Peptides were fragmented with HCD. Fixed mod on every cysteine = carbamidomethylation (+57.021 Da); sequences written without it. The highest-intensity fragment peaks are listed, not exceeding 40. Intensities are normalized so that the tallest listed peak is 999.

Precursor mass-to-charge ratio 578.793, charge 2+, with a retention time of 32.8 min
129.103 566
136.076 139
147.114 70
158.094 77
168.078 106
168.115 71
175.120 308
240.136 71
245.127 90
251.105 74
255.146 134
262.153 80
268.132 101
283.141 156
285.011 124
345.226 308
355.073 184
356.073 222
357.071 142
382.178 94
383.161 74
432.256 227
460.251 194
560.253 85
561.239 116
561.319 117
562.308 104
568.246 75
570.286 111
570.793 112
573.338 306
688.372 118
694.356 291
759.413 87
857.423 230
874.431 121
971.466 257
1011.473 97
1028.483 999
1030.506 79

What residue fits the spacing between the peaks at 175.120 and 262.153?
A gap of 87.033 fits serine (S), residue mass 87.032.

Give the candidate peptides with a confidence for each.
KGNYDFGISR (almost certain)

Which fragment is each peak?
- 175.120: y1+ +R
- 262.153: y2+ +S
- 432.256: y4+ +GI
- 694.356: y6+ +DF
- 857.423: y7+ +Y
- 971.466: y8+ +N
- 1028.483: y9+ +G
- 158.094: y1-NH3+
- 245.127: y2-NH3+
- 561.319: y5-H2O+
- 562.308: y5-NH3+
- 1011.473: y9-NH3+
- 168.115: b2-H2O+
- 283.141: b3-NH3+
- 560.253: b5-H2O+
- 561.239: b5-NH3+
- 383.161: b7-NH3++
- 570.286: precursor-NH3++
- 136.076: immonium Y
- 570.793: precursor-NH3++ M+1

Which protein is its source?
Intraflagellar transport protein 70B (IFT70B, Q8N4P2), residues 557 to 566.

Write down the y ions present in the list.
y1, y2, y4, y6, y7, y8 and y9.

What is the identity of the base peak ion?
The peak at m/z 1028.483 is y9+: the last 9 residues (GNYDFGISR), charge 1+.

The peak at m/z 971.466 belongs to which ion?
Assignment for m/z 971.466: y8+, i.e. the last 8 residues (NYDFGISR), charge 1+.